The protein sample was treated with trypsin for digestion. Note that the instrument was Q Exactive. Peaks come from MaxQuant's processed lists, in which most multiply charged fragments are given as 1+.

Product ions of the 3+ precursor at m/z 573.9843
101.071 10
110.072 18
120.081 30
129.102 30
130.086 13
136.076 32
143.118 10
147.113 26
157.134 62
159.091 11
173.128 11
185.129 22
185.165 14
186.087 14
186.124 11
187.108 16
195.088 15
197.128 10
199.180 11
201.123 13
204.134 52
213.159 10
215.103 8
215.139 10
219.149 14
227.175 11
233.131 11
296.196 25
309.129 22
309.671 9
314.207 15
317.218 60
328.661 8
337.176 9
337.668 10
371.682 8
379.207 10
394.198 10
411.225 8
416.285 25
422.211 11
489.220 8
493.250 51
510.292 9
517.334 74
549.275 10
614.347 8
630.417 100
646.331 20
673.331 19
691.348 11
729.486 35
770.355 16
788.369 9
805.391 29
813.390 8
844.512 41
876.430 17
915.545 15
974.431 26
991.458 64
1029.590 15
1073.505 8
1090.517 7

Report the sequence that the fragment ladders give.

Precursor (3+) at m/z 573.9843: neutral mass 1718.931 Da.

With water plus a proton (19.018) as the starting point, the y ladder from the C-terminus reads:
y1 147.113: +128.095 = K
y2 204.134: +57.021 = G
y3 317.218: +113.084 = L/I
y4 416.285: +99.067 = V
y5 517.334: +101.049 = T
y6 630.417: +113.083 = L/I
y7 729.486: +99.069 = V
y8 844.512: +115.026 = D
y9 915.545: +71.033 = A
y10 1029.590: +114.045 = N
From the last y ion to the intact peptide (MH+): 690.35 = a stretch of undetermined residues

Start at 1.007 (a proton) and follow the b series from the N-terminus:
b2 185.129: +184.122 = a gap that may be A + L/I (this step gives no order)
b4 379.207: +194.078 = a gap that may be G + H (this step gives no order)
b5 493.250: +114.043 = N
b7 691.348: +198.098 = a gap that may be P + T (this step gives no order)
b8 805.391: +114.043 = N
b9 876.430: +71.039 = A
b10 991.458: +115.028 = D
b11 1090.517: +99.059 = V

Result: [gap 184.122][gap 194.078]N[gap 198.098]NADVLTVLGK, incomplete where a mass is shown. L stands for leucine or isoleucine, which have the same mass.

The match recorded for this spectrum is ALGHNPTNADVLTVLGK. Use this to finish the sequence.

AL accounts for the 184.122 gap (calc. 184.121).
GH accounts for the 194.078 gap (calc. 194.080).
PT accounts for the 198.098 gap (calc. 198.100).
Its calculated mass is 1718.932 Da, and the precursor gives 1718.931.

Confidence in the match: 0.99
Peak labels: 630.42: y6 | 517.33: y5 | 991.46: b10 | 157.13: a2 | 317.22: y3 | 204.13: y2 | 493.25: b5 | 844.51: y8 | 729.49: y7 | 129.10: y1-H2O | 805.39: b8 | 974.43: b10-NH3 | 147.11: y1 | 296.20: int(VLT-H2O) | 416.29: y4 | 309.13: int(GHN) | 185.13: b2 | 110.07: immonium H | 876.43: b9 | 187.11: y2-NH3 | 1029.59: y10 | 195.09: int(GH) | 915.55: y9 | 314.21: int(VLT) | 185.17: int(VL-CO) | 186.09: int(NA) | 201.12: int(TV) | 130.09: y1-NH3 | 691.35: b7 | 173.13: int(TV-CO) | 422.21: int(LGHN) | 186.12: y2-H2O | 394.20: b8-H2O^2 | 215.14: int(LT) | 197.13: int(LT-H2O) | 337.67: b7-NH3^2 | 213.16: int(VL) | 379.21: b4 | 788.37: b8-NH3 | 337.18: b7-H2O^2 | 614.35: y12^2 | 1073.51: b11-NH3 | 215.10: int(DV) | 1090.52: b11